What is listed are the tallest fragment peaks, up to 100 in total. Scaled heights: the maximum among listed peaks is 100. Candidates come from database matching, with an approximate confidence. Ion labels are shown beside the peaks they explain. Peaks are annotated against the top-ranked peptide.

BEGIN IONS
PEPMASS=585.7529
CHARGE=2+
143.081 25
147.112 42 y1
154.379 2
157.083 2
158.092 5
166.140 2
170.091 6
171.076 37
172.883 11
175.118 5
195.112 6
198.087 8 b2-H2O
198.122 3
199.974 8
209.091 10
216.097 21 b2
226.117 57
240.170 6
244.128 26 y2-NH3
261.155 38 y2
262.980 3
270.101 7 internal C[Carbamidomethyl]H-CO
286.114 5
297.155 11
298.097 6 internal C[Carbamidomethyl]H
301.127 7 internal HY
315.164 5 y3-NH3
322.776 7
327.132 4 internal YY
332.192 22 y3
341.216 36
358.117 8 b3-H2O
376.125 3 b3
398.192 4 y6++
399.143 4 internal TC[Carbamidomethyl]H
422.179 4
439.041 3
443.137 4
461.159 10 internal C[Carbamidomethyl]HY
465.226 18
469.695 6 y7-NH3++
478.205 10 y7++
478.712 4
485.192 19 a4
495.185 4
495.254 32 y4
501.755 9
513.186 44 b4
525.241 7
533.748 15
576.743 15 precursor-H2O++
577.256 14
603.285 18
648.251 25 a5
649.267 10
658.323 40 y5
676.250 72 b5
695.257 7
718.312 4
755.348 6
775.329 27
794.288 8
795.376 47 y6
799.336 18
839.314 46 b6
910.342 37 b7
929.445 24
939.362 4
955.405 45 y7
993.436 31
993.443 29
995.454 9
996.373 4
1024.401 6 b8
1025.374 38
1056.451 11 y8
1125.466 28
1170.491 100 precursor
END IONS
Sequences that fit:
  [Carbamidomethyl]-GTC[Carbamidomethyl]HYYANK (confidence 90%)
Elemental formula: C50H71N15O16S
Monoisotopic mass: 1169.4924 Da
Mass error: -1.0 ppm
Explained intensity: 56%
Protein match: Collagen alpha-2(IV) chain (COL4A2, P08572)
Taxon: Homo sapiens
Measured neutral mass: 1169.491 Da

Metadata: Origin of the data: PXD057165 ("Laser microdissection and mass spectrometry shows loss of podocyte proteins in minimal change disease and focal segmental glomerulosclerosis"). Origin (species): Homo sapiens. Conditions of this sample: material: kidney glomeruli (laser-microdissected, FFPE biopsy); clinical group: control (time zero kidney transplant). Peptides were produced with trypsin as the protease. The data come from Q Exactive.